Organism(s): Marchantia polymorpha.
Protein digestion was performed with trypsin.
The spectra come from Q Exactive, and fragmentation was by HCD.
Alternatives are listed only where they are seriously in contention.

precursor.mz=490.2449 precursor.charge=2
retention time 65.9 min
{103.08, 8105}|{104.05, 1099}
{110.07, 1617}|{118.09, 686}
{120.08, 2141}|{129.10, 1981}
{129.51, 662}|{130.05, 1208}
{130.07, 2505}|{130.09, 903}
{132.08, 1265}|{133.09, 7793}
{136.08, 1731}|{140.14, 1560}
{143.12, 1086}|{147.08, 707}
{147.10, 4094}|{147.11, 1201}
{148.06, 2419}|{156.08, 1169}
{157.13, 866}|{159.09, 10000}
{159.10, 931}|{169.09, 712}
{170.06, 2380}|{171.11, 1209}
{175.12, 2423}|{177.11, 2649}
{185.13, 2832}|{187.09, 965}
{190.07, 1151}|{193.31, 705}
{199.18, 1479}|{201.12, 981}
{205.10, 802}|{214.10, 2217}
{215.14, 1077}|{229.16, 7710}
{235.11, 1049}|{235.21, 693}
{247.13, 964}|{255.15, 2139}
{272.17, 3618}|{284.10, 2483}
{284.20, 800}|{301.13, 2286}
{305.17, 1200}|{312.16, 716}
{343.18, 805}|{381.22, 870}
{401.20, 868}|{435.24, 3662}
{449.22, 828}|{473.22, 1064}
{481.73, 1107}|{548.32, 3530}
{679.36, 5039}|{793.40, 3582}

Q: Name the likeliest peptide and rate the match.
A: {"WNMIYPR": "firm, 99%"}

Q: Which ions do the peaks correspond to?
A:
- y(1), 175.12
- y(2), 272.17
- y(3), 435.24
- y(4), 548.32
- y(5), 679.36
- y(6), 793.40
- b(2), 301.13
- y(2)-NH3, 255.15
- b(2)-NH3, 284.10
- p-NH3^2, 481.73
- imm. M, 104.05
- imm. Y, 136.08
- imm. W, 159.09

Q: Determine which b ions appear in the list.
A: b2.

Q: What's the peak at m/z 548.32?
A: The annotation at m/z 548.32 is y(4), which stands for the last 4 residues (IYPR), charge 1+.

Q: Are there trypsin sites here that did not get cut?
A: Zero.

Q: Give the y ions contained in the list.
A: y1, y2, y3, y4, y5 and y6.